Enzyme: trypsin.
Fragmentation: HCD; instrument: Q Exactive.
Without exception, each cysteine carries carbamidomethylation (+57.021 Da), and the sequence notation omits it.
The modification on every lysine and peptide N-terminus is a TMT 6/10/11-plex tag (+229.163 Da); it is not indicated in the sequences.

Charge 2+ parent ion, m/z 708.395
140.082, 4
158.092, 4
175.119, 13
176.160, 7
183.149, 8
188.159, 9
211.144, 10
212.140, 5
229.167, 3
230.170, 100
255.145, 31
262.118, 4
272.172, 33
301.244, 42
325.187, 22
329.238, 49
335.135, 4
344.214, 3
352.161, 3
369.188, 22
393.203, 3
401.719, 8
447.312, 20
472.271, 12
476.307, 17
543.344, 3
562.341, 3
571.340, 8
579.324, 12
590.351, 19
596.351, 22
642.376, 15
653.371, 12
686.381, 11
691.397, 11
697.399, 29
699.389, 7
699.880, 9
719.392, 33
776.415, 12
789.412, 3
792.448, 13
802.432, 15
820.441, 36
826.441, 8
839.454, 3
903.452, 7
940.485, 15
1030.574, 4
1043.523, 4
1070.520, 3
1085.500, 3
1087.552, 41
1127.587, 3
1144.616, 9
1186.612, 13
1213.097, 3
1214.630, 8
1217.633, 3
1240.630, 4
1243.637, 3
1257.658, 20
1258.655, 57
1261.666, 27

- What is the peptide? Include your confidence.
  VFNETPINPR
ID confidence: 99%

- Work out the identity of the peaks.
  m/z 158.092: y1-NH3
m/z 175.119: y1
m/z 183.149: internal-PI-CO
m/z 211.144: internal-PI
m/z 230.170: whole tag
m/z 255.145: y2-NH3
m/z 262.118: internal-FN
m/z 272.172: y2
m/z 301.244: a1
m/z 325.187: internal-PIN
m/z 329.238: b1
m/z 369.188: y3-NH3
m/z 476.307: b2
m/z 579.324: y5-NH3
m/z 590.351: b3
m/z 596.351: y5
m/z 691.397: a4
m/z 697.399: y6
m/z 699.389: p-H2O²⁺
m/z 699.880: p-NH3²⁺
m/z 719.392: b4
m/z 792.448: a5
m/z 802.432: b5-H2O
m/z 820.441: b5
m/z 826.441: y7
m/z 940.485: y8
m/z 1030.574: b7
m/z 1070.520: y9-NH3
m/z 1087.552: y9
m/z 1127.587: b8-NH3
m/z 1144.616: b8